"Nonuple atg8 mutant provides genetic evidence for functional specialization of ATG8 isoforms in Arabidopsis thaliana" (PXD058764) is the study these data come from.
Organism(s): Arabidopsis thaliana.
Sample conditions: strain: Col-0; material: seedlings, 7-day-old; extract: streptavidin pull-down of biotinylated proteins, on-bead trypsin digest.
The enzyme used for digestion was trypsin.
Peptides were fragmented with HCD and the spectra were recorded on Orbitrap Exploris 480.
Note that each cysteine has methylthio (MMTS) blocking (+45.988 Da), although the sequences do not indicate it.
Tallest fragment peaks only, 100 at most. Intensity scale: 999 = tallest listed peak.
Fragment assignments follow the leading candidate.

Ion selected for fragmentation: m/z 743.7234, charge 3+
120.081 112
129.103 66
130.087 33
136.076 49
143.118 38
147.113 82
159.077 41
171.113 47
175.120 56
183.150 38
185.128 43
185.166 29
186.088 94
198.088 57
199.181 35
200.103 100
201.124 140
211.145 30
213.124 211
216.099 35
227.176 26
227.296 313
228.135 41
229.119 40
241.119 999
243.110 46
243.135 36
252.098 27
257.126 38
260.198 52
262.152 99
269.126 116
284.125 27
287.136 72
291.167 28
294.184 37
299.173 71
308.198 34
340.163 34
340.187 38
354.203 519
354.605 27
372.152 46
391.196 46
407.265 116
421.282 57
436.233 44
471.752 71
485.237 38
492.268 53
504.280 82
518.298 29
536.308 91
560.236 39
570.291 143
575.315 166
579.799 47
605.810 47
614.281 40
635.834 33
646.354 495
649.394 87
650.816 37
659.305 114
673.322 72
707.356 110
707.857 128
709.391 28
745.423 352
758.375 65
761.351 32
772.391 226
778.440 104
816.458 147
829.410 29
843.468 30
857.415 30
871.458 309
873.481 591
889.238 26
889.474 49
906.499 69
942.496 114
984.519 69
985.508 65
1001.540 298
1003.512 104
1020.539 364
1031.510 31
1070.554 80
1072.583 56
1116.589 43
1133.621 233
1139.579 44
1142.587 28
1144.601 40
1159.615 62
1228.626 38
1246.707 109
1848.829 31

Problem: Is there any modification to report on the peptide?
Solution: No reportable modification.

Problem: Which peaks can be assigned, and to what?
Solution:
mz,ion
120.081,imm F
175.120,y1
183.150,a2
211.145,b2
228.135,internal GAV
257.126,internal AQG
262.152,y2
269.126,internal AQS-H2O
284.125,internal PEG
287.136,internal AQS
299.173,internal VAQ
340.187,b3
391.196,y3
492.268,y10-H2O 2+
504.280,y4
560.236,internal PEGFE
575.315,y5
646.354,y6
659.305,internal PEGFEV
673.322,b6
745.423,y7
772.391,b7
816.458,y8
843.468,a8
871.458,b8
873.481,y9
942.496,b9
984.519,y10-NH3
1001.540,y10
1070.554,b10
1072.583,y11
1139.579,b11-H2O
1142.587,y12-NH3
1159.615,y12
1228.626,b12

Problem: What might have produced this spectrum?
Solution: LPEGFEVVAQSAQGAVAALESR (confidence 99%)

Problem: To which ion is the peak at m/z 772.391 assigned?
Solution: You are looking at b7 at m/z 772.391, which corresponds to the first 7 residues (LPEGFEV), charge 1+.

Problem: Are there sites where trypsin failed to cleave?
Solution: Zero.

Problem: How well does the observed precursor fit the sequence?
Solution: That is an error of +2.1 ppm, since the calculated m/z is 743.7218.